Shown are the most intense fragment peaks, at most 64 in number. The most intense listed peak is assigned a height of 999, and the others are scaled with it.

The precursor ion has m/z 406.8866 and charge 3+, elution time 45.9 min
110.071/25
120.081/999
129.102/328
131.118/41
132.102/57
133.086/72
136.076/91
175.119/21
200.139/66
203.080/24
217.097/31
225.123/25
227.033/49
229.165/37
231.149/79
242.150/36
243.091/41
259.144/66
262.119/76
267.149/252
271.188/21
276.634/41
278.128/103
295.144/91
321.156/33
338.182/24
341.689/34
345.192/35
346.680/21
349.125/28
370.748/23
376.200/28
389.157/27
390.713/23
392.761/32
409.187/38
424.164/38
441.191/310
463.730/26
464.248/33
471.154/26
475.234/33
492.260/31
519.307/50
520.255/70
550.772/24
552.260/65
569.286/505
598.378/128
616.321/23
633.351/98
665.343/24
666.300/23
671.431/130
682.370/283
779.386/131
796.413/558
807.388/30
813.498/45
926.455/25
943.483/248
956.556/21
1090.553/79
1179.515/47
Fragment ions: {"imm(F)": 120.08, "imm(Y)": 136.08, "b2-17": 259.14, "internal-FN": 262.12, "internal-FF-28": 267.15, "y4-17(2+)": 276.63, "internal-FF": 295.14, "y2-17": 321.16, "y2": 338.18, "y5(2+)": 341.69, "internal-FFN": 409.19, "y3-17": 424.16, "y3": 441.19, "y7-17(2+)": 463.73, "b4-17": 520.26, "y4-17": 552.26, "y4": 569.29, "y5-17": 665.34, "y5": 682.37, "y6-17": 779.39, "y6": 796.41, "y7-17": 926.46, "y7": 943.48, "y8": 1090.55}
Peptide call: KFFNIKCRY
P(correct): 99%
Mods: none
Monoisotopic mass: 1217.6379 Da
Precursor mass error: +0.0 ppm
Intensity explained: 67%
From protein: C-1-tetrahydrofolate synthase, cytoplasmic (MTHFD1, P11586)
Taxon: Homo sapiens
Neutral mass: 1217.638 Da
Residues the ladder does not order: R8-Y9

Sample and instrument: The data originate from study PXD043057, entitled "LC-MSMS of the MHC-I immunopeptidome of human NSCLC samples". The sample analysed here came from Homo sapiens. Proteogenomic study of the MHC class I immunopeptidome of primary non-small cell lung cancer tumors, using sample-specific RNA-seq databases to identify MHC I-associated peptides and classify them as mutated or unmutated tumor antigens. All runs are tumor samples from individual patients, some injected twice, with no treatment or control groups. Recorded for this sample: material: lung tumor tissue; clinical group: non-small cell lung carcinoma; extract: MHC class I immunoprecipitation (W6/32), eluted peptides. These are peptides measured without any protease digest. The spectra were recorded on orbitrap.